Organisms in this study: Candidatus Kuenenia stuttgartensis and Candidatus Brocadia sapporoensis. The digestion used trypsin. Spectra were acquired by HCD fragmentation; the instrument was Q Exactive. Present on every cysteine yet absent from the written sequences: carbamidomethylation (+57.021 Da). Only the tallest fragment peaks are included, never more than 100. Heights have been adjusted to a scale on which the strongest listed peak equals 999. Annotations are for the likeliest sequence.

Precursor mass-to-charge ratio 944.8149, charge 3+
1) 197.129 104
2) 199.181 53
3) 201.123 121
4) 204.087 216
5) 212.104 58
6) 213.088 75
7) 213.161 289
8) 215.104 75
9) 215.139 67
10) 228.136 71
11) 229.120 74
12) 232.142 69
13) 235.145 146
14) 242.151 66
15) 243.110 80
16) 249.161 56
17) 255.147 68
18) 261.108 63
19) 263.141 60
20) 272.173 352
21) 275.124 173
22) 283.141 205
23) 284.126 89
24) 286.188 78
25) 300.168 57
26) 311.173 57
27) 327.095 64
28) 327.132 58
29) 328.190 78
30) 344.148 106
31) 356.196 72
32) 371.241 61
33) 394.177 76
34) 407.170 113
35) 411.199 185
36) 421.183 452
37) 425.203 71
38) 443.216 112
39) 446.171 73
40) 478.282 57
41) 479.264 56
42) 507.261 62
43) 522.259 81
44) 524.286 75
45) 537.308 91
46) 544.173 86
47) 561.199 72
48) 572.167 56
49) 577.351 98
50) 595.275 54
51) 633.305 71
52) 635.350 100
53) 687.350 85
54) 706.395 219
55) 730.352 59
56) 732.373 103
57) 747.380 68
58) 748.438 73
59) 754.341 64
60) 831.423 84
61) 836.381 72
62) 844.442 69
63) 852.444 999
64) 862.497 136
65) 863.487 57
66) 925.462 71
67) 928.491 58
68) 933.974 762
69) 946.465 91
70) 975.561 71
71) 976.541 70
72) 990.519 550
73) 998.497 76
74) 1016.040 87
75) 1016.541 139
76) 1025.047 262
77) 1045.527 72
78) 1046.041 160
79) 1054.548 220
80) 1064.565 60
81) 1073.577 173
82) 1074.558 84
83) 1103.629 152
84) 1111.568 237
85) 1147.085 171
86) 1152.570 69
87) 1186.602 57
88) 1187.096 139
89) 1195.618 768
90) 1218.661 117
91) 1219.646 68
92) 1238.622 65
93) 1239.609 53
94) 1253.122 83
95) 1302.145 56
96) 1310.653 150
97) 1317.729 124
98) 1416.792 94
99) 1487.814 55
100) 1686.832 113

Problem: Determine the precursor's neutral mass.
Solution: Subtract 1.00728 from the m/z and multiply the result by 3: 2831.423 Da.

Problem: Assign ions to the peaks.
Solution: 852.444 = y16 2+; 1195.618 = y22 2+; 933.974 = y17 2+; 990.519 = y18 2+; 213.161 = b2; 1111.568 = y20 2+; 1054.548 = y19 2+; 706.395 = y6; 283.141 = int. PAN; 411.199 = int. PANQ; 1147.085 = y21 2+; 1046.041 = y19-NH3 2+; 1310.653 = y24 2+; 1187.096 = y22-NH3 2+; 1016.541 = y9-H2O; 201.123 = int. ID-CO; 443.216 = b4; 344.148 = int. IDD; 577.351 = y5; 284.126 = int. DPA; 687.350 = int. PANQLY; 1253.122 = y23 2+; 522.259 = b5-H2O; 243.110 = int. NQ; 328.190 = b3; 213.088 = int. DP; 524.286 = int. PANQL; 229.120 = int. ID; 356.196 = int. NQL; 836.381 = b8-NH3; 425.203 = b4-H2O; 925.462 = y17-NH3 2+; 232.142 = y2; 747.380 = y14 2+; 242.151 = int. QL; 478.282 = y4; 1186.602 = y22-H2O 2+; 1302.145 = y24-NH3 2+

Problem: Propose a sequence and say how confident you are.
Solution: VIDDPANQLYPLASETAGRDEVFVGR 0.99

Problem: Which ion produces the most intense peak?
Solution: The peak at m/z 852.444 is y16 2+: the last 16 residues (PLASETAGRDEVFVGR), charge 2+.